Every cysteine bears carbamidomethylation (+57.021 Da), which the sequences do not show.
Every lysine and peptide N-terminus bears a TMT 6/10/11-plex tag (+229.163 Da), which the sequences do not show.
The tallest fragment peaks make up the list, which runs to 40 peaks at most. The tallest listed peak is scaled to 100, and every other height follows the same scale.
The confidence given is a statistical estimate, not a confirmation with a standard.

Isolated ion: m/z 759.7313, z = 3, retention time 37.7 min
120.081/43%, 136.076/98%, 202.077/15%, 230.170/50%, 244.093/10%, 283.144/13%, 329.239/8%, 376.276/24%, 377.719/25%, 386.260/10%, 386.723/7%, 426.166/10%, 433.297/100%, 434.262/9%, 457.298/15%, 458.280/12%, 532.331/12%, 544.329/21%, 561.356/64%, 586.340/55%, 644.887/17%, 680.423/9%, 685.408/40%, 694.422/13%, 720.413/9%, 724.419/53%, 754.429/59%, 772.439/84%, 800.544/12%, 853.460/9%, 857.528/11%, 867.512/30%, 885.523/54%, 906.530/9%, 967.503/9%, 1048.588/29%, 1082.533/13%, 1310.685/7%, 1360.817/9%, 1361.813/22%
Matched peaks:
* 376.276 = y1 +K
* 433.297 = y2 +G
* 561.356 = y3 +Q
* 724.419 = y4 +Y
* 853.460 = y5 +E
* 967.503 = y6 +N
* 1082.533 = y7 +D
* 386.260 = b2 +GV
* 457.298 = b3 +A
* 586.340 = b4 +E
* 685.408 = b5 +V
* 772.439 = b6 +S
* 885.523 = b7 +I
* 1048.588 = b8 +Y
* 1310.685 = b10 +FD
* 544.329 = y3-NH3
* 754.429 = b6-H2O
* 867.512 = b7-H2O
* 857.528 = a7
* 244.093 = internal NE
* 426.166 = internal YFD
* 120.081 = Imm-F
* 136.076 = Imm-Y
* 230.170 = cleaved tag
Suggested sequence: GVAEVSIYFDNEYQGK
Estimated confidence: very strong, 99%
Modified residues: only the fixed ones
Elemental formula: C98[13C]8H159N21[15N]2O32
Mass error: -0.4 ppm
Matched intensity: 82%
Bond coverage: 14 of 15
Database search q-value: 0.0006
Residues whose order the peaks leave open: G1-V2

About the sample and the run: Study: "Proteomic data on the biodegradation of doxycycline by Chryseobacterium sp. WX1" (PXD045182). The sample material stems from Chryseobacterium sp. P567. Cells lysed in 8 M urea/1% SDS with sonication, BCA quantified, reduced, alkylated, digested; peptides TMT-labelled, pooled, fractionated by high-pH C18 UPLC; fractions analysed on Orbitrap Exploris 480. The sample: strain: WX1; material: cells; time: 24 h; medium: doxycycline degradation medium. Peptides were produced with trypsin as the protease. Instrument = Orbitrap Exploris 480; fragmentation = HCD.